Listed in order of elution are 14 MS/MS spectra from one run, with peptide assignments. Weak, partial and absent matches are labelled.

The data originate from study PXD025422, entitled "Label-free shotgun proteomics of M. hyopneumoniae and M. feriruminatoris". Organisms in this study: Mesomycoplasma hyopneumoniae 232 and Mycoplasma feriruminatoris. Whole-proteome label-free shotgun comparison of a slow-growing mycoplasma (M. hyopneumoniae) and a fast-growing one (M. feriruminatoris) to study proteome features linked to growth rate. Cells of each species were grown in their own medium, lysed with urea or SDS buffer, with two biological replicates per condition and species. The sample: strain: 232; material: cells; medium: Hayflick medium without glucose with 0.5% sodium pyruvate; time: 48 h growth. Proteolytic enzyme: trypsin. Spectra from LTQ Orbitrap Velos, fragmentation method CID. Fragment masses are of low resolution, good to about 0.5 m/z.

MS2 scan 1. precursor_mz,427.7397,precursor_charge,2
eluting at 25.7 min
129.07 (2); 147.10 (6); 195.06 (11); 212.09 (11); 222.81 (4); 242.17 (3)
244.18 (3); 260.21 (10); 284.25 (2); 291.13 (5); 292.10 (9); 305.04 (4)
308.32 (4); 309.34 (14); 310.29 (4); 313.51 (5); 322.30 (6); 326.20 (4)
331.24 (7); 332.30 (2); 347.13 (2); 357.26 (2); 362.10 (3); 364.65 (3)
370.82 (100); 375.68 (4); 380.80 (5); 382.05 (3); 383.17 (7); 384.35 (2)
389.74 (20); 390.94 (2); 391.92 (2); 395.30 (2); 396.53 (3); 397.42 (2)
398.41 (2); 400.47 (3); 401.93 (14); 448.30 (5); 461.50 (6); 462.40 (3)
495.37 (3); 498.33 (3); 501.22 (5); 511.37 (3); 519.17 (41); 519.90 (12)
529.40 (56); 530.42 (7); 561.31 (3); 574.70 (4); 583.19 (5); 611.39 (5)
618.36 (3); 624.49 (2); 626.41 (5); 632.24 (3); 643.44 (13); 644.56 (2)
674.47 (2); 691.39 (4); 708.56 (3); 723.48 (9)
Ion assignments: 370.82: y7^2; 529.40: y5; 643.44: y6; 195.06: b2-NH3; 212.09: b2; 260.21: y2; 723.48: y7-NH3; 331.24: y3; 530.42: y5+i; 147.10: y1; 326.20: b3; 691.39: b7-NH3; 242.17: y2-H2O; 511.37: y5-H2O; 644.56: y6+i; 129.07: y1-H2O
Peptide call: NPNPTAIK, 0.90
Elemental formula: C37H63N11O12; Calculated monoisotopic mass: 853.4658 Da

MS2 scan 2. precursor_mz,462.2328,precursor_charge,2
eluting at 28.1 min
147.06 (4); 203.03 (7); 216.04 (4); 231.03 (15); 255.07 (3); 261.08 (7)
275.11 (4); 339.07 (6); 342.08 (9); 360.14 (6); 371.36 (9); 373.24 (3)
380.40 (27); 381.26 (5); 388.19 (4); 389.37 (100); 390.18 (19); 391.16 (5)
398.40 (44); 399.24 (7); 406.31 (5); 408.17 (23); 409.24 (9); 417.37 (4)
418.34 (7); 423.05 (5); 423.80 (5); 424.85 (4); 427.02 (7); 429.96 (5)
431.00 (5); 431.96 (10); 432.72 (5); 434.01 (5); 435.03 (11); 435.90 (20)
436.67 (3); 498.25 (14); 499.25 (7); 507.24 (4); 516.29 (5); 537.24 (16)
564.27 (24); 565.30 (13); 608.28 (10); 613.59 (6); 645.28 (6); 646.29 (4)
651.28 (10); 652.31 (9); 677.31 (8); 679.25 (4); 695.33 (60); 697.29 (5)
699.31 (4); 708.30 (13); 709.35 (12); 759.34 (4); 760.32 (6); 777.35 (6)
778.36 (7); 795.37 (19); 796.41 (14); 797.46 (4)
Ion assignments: 389.37: y8-H2O^2; 398.40: y8^2; 564.27: y5; 408.17: y3; 795.37: y8; 498.25: b7-H2O; 708.30: y7; 651.28: y6; 342.08: b5-H2O; 409.24: y3+i; 778.36: y8-NH3; 261.08: y2; 360.14: b5; 645.28: b8-H2O; 760.32: b9-NH3; 516.29: b7; 759.34: b9-H2O; 507.24: y4; 216.04: b3; 147.06: y1; 255.07: b4-H2O
Peptide call: GASGSGVFNK, 0.99
Elemental formula: C39H62N12O14; Calculated monoisotopic mass: 922.4508 Da

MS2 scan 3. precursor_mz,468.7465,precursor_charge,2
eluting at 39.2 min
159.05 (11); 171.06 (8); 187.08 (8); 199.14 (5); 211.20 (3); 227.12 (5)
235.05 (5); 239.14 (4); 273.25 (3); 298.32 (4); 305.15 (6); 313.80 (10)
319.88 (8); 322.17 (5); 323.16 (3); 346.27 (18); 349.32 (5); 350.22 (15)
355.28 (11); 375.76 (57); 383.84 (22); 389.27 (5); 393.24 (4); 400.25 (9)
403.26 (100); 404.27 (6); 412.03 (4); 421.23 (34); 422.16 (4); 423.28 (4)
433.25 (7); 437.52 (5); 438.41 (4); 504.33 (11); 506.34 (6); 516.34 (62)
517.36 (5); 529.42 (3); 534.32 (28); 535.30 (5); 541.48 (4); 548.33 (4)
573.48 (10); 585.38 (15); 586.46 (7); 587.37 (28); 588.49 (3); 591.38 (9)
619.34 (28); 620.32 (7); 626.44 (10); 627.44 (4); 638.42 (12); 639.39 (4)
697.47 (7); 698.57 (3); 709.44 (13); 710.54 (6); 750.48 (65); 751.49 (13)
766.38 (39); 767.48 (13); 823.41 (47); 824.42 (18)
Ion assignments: 403.26: y4; 750.48: y7; 516.34: y5; 375.76: y7^2; 421.23: b4; 534.32: b5; 587.37: y6; 346.27: y3; 350.22: b3; 751.49: y7+i; 159.05: a2; 591.38: b6; 187.08: b2; 404.27: y4+i; 506.34: a5; 322.17: a3; 517.36: y5+i; 535.30: b5+i; 393.24: a4; 422.16: b4+i; 588.49: y6+i
Peptide call: SVYAIGGNR, 0.85
Elemental formula: C40H65N13O13; Calculated monoisotopic mass: 935.4825 Da

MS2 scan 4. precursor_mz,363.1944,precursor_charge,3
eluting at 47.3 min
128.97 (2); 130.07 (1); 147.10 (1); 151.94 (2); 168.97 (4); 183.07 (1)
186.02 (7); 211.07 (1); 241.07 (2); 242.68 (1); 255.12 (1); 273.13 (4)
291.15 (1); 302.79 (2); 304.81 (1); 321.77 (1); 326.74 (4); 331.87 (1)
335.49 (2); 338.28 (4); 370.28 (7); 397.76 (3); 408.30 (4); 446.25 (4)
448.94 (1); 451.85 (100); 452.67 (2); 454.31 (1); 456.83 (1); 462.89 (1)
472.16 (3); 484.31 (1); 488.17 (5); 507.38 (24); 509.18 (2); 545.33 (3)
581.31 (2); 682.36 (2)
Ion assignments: 451.85: y7^2; 507.38: y8-NH3^2; 186.02: b2; 370.28: y6^2; 168.97: b2-NH3; 446.25: y3; 273.13: y4^2; 545.33: y4
Peptide call: GQYGHVWIK, 0.95
Elemental formula: C52H74N14O12; Calculated monoisotopic mass: 1086.5611 Da

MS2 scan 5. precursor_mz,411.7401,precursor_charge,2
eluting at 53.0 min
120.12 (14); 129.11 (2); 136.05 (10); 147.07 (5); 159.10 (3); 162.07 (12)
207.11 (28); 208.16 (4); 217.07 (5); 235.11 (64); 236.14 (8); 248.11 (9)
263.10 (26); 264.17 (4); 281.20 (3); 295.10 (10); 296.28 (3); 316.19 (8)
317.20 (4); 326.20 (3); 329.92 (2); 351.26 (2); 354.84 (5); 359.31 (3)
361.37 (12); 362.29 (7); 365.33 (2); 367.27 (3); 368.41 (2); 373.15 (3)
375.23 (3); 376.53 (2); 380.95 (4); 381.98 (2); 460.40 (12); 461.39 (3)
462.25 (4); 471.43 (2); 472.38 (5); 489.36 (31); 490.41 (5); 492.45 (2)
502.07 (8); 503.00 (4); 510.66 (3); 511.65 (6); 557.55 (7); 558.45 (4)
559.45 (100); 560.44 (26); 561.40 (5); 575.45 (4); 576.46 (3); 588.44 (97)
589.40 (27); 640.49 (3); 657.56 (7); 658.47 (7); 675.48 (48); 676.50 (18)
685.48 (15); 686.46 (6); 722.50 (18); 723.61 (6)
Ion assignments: 588.44: y5; 235.11: b2; 675.48: y6; 489.36: y4; 207.11: a2; 589.40: y5+i; 361.37: y3; 295.10: y5^2; 248.11: y2; 316.19: b3-H2O; 490.41: y4+i; 147.07: y1; 472.38: y4-NH3; 217.07: b2-H2O; 575.45: b5; 462.25: b4; 471.43: y4-H2O
Peptide call: FSVQLTK, 0.98
Elemental formula: C38H63N9O11; Calculated monoisotopic mass: 821.4647 Da

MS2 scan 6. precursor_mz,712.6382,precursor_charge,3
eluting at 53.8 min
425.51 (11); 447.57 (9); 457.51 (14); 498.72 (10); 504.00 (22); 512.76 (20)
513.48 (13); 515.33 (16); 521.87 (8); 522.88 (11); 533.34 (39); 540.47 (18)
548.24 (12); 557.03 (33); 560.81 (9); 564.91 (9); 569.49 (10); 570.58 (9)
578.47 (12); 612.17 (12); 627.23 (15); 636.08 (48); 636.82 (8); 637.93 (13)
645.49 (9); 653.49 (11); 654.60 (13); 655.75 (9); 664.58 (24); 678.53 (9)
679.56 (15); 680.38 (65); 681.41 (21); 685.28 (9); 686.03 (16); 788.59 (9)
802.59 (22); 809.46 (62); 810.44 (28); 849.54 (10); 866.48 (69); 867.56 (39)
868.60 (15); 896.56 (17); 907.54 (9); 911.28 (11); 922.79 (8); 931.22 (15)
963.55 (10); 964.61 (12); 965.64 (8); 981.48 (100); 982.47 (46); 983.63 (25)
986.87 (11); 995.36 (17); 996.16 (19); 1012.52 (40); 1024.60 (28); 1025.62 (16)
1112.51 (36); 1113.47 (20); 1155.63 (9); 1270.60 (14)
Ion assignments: 981.48: y7; 866.48: y6; 680.38: y5; 809.46: b8; 636.08: b12^2; 982.47: y7+i; 533.34: y4; 867.56: y6+i; 1112.51: y8; 557.03: y8^2; 1024.60: b10; 810.44: b8+i; 664.58: y10^2; 504.00: b10-H2O^2; 802.59: b14^2; 681.41: y5+i; 1113.47: y8+i; 512.76: b10^2; 896.56: b9; 515.33: y4-H2O; 1025.62: b10+i; 931.22: b16^2; 1270.60: b12; 578.47: b11^2; 653.49: b6; 569.49: b11-H2O^2; 1155.63: b11
Peptide call: IGETHDGVSQMDWM(ox)EQEK, 0.99
Elemental formula: C88H134N24O34S2; Calculated monoisotopic mass: 2134.8936 Da

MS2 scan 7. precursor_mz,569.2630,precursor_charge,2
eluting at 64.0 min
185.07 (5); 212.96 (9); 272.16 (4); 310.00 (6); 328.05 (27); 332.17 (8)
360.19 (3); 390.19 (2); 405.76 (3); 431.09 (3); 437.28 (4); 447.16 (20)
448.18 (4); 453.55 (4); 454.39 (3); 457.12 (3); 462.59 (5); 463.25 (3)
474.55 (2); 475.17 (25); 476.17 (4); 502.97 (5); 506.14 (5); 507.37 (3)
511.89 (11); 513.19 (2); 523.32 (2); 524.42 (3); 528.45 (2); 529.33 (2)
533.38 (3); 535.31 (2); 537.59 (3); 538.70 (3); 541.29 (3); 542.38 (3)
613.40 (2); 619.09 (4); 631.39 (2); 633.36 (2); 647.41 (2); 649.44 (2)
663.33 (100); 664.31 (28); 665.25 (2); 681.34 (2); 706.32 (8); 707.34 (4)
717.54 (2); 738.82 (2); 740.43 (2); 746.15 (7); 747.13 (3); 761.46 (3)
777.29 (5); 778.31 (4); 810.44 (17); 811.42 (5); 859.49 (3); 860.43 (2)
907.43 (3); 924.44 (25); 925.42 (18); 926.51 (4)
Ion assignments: 663.33: y5; 664.31: y5+i; 328.05: b3; 475.17: b4; 447.16: a4; 925.42: y7; 810.44: y6; 511.89: y8^2; 212.96: b2; 310.00: b3-H2O; 185.07: a2; 811.42: y6+i; 437.28: y3; 476.17: b4+i; 926.51: y7+i; 907.43: y7-H2O; 457.12: b4-H2O
Peptide call: DPDFPEYVR, 0.80

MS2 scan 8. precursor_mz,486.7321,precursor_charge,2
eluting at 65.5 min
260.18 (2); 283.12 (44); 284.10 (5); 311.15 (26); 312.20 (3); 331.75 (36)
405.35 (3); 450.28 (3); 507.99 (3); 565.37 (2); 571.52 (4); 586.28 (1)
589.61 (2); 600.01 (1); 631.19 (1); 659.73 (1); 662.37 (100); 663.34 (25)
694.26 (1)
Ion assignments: 662.37: y5; 283.12: a2; 331.75: y5^2; 311.15: b2; 663.34: y5+i; 450.28: y3; 405.35: y6^2; 565.37: y4
Peptide call: YFPDFQR, 0.80

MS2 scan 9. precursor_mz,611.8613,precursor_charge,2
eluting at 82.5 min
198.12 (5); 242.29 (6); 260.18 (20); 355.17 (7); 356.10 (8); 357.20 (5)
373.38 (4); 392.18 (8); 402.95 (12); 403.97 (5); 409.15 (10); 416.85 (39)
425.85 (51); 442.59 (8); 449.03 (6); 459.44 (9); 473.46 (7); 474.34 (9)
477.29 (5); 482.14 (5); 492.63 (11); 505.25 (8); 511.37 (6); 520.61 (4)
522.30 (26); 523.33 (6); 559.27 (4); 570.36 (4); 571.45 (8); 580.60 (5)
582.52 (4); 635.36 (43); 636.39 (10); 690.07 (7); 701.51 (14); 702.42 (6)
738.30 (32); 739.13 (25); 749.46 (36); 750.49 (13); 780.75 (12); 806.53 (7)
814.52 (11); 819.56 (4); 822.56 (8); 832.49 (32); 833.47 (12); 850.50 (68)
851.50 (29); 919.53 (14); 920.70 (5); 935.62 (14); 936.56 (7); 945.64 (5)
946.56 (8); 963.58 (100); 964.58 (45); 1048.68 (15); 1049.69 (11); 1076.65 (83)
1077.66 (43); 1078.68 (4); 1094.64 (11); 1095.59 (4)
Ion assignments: -
Peptide call: not identified

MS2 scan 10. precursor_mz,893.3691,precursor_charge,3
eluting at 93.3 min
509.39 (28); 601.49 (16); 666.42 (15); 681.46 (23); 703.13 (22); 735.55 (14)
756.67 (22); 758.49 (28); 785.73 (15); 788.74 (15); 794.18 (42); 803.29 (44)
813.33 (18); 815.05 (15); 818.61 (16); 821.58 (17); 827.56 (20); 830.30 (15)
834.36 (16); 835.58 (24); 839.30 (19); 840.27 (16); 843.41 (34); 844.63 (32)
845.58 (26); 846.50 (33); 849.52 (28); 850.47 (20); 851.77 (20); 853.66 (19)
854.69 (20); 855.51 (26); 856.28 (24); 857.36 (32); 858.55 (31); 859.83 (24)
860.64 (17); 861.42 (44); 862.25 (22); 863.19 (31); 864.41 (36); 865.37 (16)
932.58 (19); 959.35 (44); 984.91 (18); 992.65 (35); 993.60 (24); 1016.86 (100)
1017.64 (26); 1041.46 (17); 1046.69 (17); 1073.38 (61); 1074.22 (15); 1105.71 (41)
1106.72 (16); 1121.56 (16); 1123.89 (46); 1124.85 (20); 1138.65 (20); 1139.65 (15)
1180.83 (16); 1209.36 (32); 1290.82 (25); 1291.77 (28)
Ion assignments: -
Peptide call: unknown

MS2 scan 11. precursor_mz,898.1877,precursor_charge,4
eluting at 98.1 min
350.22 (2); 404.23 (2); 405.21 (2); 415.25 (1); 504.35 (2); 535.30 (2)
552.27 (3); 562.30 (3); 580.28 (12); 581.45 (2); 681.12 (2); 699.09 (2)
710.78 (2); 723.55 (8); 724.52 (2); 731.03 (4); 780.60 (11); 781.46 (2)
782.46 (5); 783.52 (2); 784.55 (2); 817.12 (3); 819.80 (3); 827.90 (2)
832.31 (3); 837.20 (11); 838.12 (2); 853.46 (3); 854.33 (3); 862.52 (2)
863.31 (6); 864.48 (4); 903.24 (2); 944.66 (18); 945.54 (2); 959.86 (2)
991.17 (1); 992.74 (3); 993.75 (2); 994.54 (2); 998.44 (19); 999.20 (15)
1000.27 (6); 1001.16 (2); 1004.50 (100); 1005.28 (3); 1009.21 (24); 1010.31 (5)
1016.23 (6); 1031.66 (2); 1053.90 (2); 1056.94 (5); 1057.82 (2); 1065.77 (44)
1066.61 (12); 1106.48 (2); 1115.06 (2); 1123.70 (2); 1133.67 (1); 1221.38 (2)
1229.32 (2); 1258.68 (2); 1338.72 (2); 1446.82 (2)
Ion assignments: 1004.50: b9; 1065.77: y19^2; 1009.21: y18^2; 998.44: y27-H2O^3; 944.66: y17^2; 580.28: b5; 837.20: y15^2; 780.60: y14^2; 723.55: y13^2; 1016.23: b18^2; 552.27: a5; 562.30: b5-H2O; 819.80: y22^3; 710.78: y19^3; 1115.06: y20^2; 581.45: b5+i
Peptide call: FSDMVPVDLENNVLETNLNPSSDTPTHSLIYK, 0.90
Elemental formula: C157H245N39O55S; Calculated monoisotopic mass: 3588.7294 Da

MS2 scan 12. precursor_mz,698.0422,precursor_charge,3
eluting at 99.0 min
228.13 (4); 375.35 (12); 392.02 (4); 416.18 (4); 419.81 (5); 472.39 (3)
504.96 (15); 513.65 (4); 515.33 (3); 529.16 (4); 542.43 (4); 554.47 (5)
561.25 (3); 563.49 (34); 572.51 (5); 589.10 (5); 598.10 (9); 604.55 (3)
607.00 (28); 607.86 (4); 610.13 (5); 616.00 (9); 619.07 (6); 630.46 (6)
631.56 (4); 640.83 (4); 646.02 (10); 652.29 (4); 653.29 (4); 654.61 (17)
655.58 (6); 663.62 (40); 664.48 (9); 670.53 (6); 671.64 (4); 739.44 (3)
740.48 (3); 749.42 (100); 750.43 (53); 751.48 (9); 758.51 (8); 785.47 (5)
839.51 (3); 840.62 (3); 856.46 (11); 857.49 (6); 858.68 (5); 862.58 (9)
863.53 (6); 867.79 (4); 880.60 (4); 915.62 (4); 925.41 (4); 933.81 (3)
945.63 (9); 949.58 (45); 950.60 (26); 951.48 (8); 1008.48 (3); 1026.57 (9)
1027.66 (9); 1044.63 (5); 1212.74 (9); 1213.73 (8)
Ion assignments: 749.42: y7; 750.43: y7+i; 949.58: y9; 663.62: b13-H2O^2; 563.49: b11-H2O^2; 607.00: b12-H2O^2; 950.60: y9+i; 375.35: y7^2; 856.46: b8; 862.58: y8; 1026.57: b10-H2O; 1212.74: b12-H2O; 616.00: b12^2; 1213.73: b12-H2O+i; 857.49: b8+i; 863.53: y8+i; 619.07: y12^2; 572.51: b11^2; 785.47: b15-H2O^2; 1044.63: b10; 228.13: b2; 542.43: b5; 925.41: b9-H2O; 839.51: b8-NH3; 739.44: b7-H2O
Peptide call: INLSNQSVSTVSLPFLGMGK, 0.99
Elemental formula: C92H154N24O29S; Calculated monoisotopic mass: 2091.1034 Da

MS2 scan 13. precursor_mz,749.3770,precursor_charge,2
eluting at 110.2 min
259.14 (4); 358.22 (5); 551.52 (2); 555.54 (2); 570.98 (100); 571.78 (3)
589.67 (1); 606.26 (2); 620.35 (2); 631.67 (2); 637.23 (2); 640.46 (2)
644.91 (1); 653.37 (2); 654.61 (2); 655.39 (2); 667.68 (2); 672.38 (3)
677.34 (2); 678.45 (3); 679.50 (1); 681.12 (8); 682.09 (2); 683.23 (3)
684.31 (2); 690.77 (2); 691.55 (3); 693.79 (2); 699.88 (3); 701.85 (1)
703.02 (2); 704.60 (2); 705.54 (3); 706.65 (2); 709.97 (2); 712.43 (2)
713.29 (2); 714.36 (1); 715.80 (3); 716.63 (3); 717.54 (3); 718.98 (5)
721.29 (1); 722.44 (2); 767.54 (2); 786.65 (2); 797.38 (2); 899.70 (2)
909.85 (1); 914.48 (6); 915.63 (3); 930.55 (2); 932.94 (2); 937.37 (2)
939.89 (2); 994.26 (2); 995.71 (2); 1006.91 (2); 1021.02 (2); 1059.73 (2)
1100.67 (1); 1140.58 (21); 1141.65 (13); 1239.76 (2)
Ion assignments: -
Peptide call: no peptide assigned

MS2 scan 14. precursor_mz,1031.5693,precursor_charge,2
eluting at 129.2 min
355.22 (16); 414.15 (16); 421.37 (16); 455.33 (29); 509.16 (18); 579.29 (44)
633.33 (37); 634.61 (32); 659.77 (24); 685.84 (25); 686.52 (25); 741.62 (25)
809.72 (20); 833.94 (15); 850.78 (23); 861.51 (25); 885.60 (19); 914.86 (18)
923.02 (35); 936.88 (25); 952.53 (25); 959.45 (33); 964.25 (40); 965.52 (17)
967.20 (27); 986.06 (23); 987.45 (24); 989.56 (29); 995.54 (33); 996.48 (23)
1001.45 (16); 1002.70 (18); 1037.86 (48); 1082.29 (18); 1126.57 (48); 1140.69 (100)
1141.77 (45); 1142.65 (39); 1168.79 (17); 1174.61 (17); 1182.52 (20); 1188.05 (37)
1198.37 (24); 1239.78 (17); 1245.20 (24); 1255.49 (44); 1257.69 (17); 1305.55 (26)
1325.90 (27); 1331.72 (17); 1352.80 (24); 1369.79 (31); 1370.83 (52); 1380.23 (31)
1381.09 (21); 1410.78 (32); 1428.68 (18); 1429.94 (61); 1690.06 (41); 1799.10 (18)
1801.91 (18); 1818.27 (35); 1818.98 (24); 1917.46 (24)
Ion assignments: -
Peptide call: no peptide assigned